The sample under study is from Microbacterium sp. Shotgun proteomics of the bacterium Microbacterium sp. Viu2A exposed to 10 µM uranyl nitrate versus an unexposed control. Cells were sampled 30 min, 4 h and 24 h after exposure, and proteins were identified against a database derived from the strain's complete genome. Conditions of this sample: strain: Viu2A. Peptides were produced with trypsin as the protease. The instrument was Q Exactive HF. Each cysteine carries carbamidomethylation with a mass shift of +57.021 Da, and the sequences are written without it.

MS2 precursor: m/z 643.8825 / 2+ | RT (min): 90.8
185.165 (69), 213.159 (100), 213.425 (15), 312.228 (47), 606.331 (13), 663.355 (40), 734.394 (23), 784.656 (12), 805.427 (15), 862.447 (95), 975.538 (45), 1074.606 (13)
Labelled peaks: 606.331 y6, 663.355 y7 +G, 734.394 y8 +A, 805.427 y9 +A, 862.447 y10 +G, 975.538 y11 +I, 1074.606 y12 +V, 213.159 b2 +VI, 312.228 b3 +V, 185.165 a2
What it could be: {"VIVIGAAGGGIFGR": "99%"}
PTMs: none
Chemical formula: C59H99N17O15
Backbone bonds with an ion: 7 of 13
Observed mass: 1285.750 Da